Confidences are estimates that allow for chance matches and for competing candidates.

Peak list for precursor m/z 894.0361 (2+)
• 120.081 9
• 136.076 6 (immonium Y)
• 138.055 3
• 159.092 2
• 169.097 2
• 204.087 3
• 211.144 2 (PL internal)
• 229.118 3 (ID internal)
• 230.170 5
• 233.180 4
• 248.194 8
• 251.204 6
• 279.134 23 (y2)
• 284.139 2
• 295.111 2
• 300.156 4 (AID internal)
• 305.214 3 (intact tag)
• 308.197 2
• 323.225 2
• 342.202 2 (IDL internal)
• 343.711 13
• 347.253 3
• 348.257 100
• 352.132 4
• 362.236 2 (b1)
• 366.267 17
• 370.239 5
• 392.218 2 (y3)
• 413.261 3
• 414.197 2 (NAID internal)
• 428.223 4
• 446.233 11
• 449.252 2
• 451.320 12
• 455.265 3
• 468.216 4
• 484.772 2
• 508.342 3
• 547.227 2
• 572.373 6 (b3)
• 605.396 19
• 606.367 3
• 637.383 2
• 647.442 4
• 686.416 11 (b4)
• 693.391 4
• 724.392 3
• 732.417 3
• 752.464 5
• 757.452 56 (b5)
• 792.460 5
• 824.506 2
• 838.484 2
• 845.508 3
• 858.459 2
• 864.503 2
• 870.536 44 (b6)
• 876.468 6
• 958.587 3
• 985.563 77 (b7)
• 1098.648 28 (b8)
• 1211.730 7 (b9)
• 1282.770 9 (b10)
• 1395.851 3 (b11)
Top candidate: [TMTpro]-GPLNAIDLLAILPY
Match confidence: very strong
Molecular formula: C79[13C]7H140N16[15N]2O22; Theoretical neutral mass: 1786.0565 Da; Error: +0.6 ppm; Intensity explained: 49%; Bonds covered: 11 of 13; Source protein: Potassium voltage-gated channel subfamily B member 1 (Kcnb1, P15387); Organism: Rattus norvegicus; Cleavage: one end was not made by the enzyme; Order not fixed by the main ion series: P2-L3, P13-Y14

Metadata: Sample source (organism): Rattus norvegicus. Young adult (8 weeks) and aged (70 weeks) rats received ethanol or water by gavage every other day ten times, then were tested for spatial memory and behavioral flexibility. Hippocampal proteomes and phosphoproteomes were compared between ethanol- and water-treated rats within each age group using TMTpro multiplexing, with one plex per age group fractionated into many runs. Experimental condition: material: hippocampus; time: young adult (8 weeks old at start); tmt mix: ethanol gavage and water gavage rats; fraction: 18. Enzyme: trypsin. Instrument of acquisition: Q Exactive HF.